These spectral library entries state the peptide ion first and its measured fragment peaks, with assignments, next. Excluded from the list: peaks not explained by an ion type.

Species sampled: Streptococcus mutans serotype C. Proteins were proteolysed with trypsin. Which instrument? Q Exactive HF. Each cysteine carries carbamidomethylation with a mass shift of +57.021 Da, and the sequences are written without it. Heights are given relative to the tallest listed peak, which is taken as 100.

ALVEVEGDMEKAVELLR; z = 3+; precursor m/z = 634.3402
[157.133] 100 <a2>
[175.119] 14 <y1>
[185.128] 71 <b2>
[201.123] 69 <int VE-CO>
[229.119] 60 <int VE>
[530.329] 12 <y4>
[629.400] 19 <y5>
[695.353] 13 <y12²⁺>
[700.437] 43 <y6>
[828.522] 21 <y7>
[1088.609] 16 <y9>
[1260.666] 20 <y11>
[1389.689] 22 <y12>
P(correct): 99%

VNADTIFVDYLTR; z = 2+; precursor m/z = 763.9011
[120.081] 15 <F immonium>
[136.076] 55 <Y immonium>
[175.119] 28 <y1>
[186.087] 29 <int NA>
[186.124] 9 <a2>
[187.144] 15 <int TI-CO>
[197.090] 8 <b2-NH3>
[214.118] 70 <b2>
[215.139] 14 <int TI>
[217.081] 10 <int DT>
[285.155] 14 <b3>
[301.114] 11 <int NAD>
[484.208] 9 <b5-NH3>
[552.316] 59 <y4>
[667.333] 29 <y5>
[766.404] 16 <y6>
[913.479] 100 <y7>
[1026.553] 41 <y8>
[1127.593] 39 <y9>
[1242.620] 32 <y10>
[1313.682] 22 <y11>
P(correct): 90%

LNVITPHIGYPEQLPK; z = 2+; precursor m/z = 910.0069
[129.102] 14 <y1-H2O>
[136.075] 10 <Y immonium>
[215.137] 8 <int IT>
[226.155] 11 <y2-H2O>
[228.133] 100 <b2>
[235.118] 14 <int PH>
[244.165] 97 <y2>
[327.201] 81 <b3>
[355.159] 8 <int PEQ>
[591.311] 12 <y10²⁺>
[711.401] 46 <y6>
[931.483] 33 <y8>
[1044.564] 27 <y9>
[1108.599] 25 <b10>
[1181.615] 9 <y10>
[1278.672] 62 <y11>
[1379.701] 10 <y12>
[1462.771] 11 <b13>
P(correct): 99%

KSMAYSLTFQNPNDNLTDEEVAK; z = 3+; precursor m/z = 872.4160
[212.103] 18 <int NP>
[218.150] 38 <y2>
[221.129] 14 <int TF-CO>
[243.110] 19 <int QN>
[249.124] 5 <int TF>
[276.135] 21 <int FQ>
[290.117] 6 <int SMA>
[317.219] 20 <y3>
[327.131] 22 <int PND>
[418.214] 18 <b4>
[441.174] 17 <int NPND>
[446.261] 20 <y4>
[453.181] 5 <int SMAY>
[475.166] 6 <int TDEE>
[554.262] 9 <int PNDNL>
[563.269] 5 <b5-H2O>
[575.305] 22 <y5>
[581.275] 20 <b5>
[650.298] 6 <b6-H2O>
[664.305] 15 <y12-NH3²⁺>
[668.301] 9 <b6>
[672.817] 34 <y12²⁺>
[690.326] 33 <y6>
[763.379] 6 <b7-H2O>
[781.391] 42 <b7>
[791.379] 88 <y7>
[854.442] 5 <a8>
[864.430] 38 <b8-H2O>
[882.447] 51 <b8>
[904.464] 30 <y8>
[1018.507] 36 <y9>
[1029.520] 29 <b9>
[1133.539] 38 <y10>
[1139.555] 6 <b10-H2O>
[1157.582] 30 <b10>
[1230.535] 6 <y11-NH3>
[1231.532] 7 <y11-NH3 M+1>
[1247.573] 30 <y11>
[1254.586] 19 <b11-NH3>
[1326.621] 7 <y12-H2O>
[1327.601] 25 <y12-NH3>
[1344.632] 100 <y12>
[1441.630] 8 <y13-NH3>
[1458.673] 14 <y13>
P(correct): 99%